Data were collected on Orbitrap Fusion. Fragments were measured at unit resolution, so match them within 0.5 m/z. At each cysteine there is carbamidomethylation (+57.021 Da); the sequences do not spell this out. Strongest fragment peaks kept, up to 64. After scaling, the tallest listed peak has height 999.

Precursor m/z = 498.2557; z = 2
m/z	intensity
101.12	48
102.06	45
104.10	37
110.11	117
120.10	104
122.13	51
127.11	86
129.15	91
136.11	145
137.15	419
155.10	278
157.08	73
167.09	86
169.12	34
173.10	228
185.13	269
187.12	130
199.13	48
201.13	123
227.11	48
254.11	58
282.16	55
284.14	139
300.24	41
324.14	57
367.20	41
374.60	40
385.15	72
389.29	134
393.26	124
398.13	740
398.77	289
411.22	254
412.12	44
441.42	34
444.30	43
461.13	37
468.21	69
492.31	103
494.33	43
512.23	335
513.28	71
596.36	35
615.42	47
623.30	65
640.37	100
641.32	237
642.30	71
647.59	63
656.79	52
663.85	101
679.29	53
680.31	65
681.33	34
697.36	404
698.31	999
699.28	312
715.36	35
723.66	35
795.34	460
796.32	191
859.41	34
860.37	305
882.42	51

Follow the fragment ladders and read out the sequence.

The 2+ precursor ion, m/z 498.2557, has neutral mass 994.497 Da.

The y series is read from the C-terminus and starts from water plus a proton (19.018):
y? 185.13: +166.11 = an unassigned stretch
y? 411.22: +226.09 = possibly E + P, or L/I + L/I (order not shown)
y? 512.23: +101.01 = T
y? 641.32: +129.09 = E
y? 698.31: +56.99 = G
y? 795.34: +97.03 = P
y? 882.42: +87.08 = S
From the final y ion to the whole peptide (MH+): 113.08 = L/I

Putting the steps together: LSPGET[gap 226.09][gap 166.11]. This is not a full sequence. Leu and Ile weigh the same, so both are written L.

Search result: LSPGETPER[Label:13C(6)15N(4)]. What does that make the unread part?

The gap of 226.09 is PE, calculated 226.095.
The gap of 166.11 is R[Label:13C(6)15N(4)], calculated 166.109.
Its calculated mass is 994.496 Da, and the precursor gives 994.497.

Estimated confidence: almost certain
Explained peaks:
m/z 167.09: y1-18
m/z 173.10: a2
m/z 185.13: y1
m/z 201.13: b2
m/z 389.29: y7-18^2
m/z 393.26: y3-18
m/z 398.13: y7^2
m/z 411.22: y3
m/z 412.12: y3 isotope
m/z 494.33: y4-18
m/z 512.23: y4
m/z 513.28: y4 isotope
m/z 623.30: y5-18
m/z 641.32: y5
m/z 642.30: y5 isotope
m/z 680.31: y6-18
m/z 698.31: y6
m/z 699.28: y6 isotope
m/z 795.34: y7
m/z 796.32: y7 isotope
m/z 882.42: y8